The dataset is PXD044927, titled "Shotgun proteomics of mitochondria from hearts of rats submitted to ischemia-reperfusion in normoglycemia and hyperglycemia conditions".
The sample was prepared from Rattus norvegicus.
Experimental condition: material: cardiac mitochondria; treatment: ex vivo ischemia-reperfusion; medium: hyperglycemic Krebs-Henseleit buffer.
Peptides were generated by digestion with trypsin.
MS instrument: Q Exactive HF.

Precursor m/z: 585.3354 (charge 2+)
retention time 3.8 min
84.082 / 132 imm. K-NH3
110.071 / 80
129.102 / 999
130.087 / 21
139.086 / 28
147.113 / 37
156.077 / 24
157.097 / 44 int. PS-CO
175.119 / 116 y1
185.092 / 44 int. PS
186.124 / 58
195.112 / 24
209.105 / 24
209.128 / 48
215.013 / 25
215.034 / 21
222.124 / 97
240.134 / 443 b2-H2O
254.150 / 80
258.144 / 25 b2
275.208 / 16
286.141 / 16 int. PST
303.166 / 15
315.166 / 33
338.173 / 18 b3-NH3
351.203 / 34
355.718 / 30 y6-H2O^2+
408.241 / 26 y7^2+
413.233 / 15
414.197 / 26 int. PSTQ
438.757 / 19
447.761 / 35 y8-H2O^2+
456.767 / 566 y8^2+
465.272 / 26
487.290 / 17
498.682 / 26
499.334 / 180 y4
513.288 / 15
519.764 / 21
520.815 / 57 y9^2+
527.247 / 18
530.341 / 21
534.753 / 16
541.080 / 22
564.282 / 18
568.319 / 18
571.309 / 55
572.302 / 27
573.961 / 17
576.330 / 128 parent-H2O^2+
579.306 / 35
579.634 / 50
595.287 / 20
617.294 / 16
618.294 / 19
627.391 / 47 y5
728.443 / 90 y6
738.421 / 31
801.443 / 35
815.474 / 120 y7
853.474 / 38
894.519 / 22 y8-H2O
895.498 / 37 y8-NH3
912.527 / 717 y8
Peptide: EKPSTQPVKR
P(correct): 99%
Formula: C50H88N16O16
Theoretical neutral mass: 1168.6564 Da
Precursor mass error: -0.1 ppm
Intensity explained: 56%
Taxon: Rattus norvegicus
Neutral mass: 1168.656 Da